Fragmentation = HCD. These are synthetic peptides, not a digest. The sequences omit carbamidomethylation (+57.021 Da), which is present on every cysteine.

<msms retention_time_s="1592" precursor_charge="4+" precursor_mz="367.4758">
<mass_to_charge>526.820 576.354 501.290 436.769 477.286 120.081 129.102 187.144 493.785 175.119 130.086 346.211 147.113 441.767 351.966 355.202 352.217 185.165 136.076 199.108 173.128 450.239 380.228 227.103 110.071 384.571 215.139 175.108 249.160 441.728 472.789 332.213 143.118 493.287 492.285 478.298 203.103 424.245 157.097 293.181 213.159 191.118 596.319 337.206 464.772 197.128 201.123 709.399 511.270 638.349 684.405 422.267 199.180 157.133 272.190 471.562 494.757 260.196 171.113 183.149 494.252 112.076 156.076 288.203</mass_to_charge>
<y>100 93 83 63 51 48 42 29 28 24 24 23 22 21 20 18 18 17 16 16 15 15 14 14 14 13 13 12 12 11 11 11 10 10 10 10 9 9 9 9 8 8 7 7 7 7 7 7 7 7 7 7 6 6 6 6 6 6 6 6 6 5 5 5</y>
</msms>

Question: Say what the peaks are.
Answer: {"175.119": "y1 +R", "288.203": "y2 +I", "249.160": "y6^3+", "441.767": "y7^2+ +H", "477.286": "y8^2+ +A", "526.820": "y9^2+ +V", "576.354": "y10^2+ +V", "384.571": "y10^3+", "422.267": "y11^3+ +I", "203.103": "b2 +TT", "175.108": "a2", "110.071": "Imm-H"}

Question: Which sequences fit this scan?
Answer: TTIVVAHRLSTIR, very strong, 99%